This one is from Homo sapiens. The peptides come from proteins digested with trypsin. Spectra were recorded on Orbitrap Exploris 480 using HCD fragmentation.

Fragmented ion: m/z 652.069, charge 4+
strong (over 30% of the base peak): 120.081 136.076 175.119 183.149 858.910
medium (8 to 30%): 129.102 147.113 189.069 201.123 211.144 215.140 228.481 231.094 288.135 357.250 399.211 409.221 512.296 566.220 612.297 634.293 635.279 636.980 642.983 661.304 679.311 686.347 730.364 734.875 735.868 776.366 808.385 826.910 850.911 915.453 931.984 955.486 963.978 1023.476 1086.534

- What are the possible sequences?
  - MGFTELPLTGSTFHDQIAM(ox)LSHR (secure)

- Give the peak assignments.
  175.119 -> y(1), 399.211 -> y(3), 512.296 -> y(4), 730.364 -> y(6), 1086.534 -> y(9), 612.297 -> y(10)++, 808.385 -> y(14)++, 858.910 -> y(15)++, 915.453 -> y(16)++, 963.978 -> y(17)++, 642.983 -> y(17)+++, 189.069 -> b(2), 566.220 -> b(5), 679.311 -> b(6), 776.366 -> b(7), 826.910 -> y(15)-CH4SO++, 931.984 -> y(17)-CH4SO++, 661.304 -> b(6)-H2O, 183.149 -> internal-LP-CO, 201.123 -> internal-LS, 211.144 -> internal-LP, 215.140 -> internal-LT, 120.081 -> F immonium

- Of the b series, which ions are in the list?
  b2, b5, b6 and b7.

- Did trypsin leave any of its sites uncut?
  Missed sites: 0.